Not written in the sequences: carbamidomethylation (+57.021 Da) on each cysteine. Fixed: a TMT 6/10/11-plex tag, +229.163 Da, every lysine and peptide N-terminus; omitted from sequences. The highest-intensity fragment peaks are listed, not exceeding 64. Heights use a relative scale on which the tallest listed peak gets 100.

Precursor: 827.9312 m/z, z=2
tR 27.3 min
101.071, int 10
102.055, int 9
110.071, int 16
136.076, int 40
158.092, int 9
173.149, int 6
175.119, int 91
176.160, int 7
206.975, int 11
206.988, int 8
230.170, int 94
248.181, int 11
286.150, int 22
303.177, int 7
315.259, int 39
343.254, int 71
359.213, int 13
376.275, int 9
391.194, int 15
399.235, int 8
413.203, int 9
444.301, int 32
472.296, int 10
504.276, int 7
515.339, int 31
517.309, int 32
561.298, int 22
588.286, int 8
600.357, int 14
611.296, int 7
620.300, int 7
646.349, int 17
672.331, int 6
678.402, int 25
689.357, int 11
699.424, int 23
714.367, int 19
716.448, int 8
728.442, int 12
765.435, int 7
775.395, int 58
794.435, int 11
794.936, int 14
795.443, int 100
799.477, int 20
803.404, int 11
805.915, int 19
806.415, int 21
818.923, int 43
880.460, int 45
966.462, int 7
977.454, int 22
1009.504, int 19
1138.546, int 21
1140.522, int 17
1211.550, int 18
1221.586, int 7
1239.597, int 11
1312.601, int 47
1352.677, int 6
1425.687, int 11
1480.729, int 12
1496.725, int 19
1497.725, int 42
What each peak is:
- 101.071: immonium Q
- 102.055: immonium E
- 136.076: immonium Y
- 158.092: y1-NH3
- 175.119: y1
- 230.170: intact tag
- 286.150: y2-NH3
- 303.177: y2
- 315.259: a1
- 343.254: b1
- 399.235: y3-NH3
- 444.301: b2
- 515.339: b3
- 517.309: y4
- 646.349: y5
- 678.402: b4
- 765.435: b5
- 775.395: y6
- 818.923: precursor-H2O++
- 880.460: b6
- 977.454: y8
- 1009.504: b7
- 1138.546: b8
- 1140.522: y9
- 1211.550: y10
- 1221.586: b9-H2O
- 1239.597: b9
- 1312.601: y11
- 1352.677: b10
- 1480.729: b11
Best candidate: LTAYSDEETLQR
Confidence: 99%
Could also be: none
PTMs: only the fixed ones; Chemical formula: C68[13C]4H116N17[15N]O26; Theoretical neutral mass: 1653.8413 Da; Matched intensity: 62%; Protein: Sensory/regulatory protein RpfC (DQK91_20235, A0A6P1ZCD9); Residues: 88-99; Taxon: Oceanidesulfovibrio marinus; Neutral mass: 1653.848 Da; Specificity: one end was not made by the enzyme; Order taken from the database: none

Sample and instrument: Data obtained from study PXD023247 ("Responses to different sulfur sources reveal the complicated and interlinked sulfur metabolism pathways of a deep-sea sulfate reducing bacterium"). The biological material was derived from Oceanidesulfovibrio marinus. Experimental condition: run type: fraction series; strain: CS1; material: cells. Protein digestion was performed with trypsin. Spectra were recorded on Q Exactive Plus using HCD fragmentation.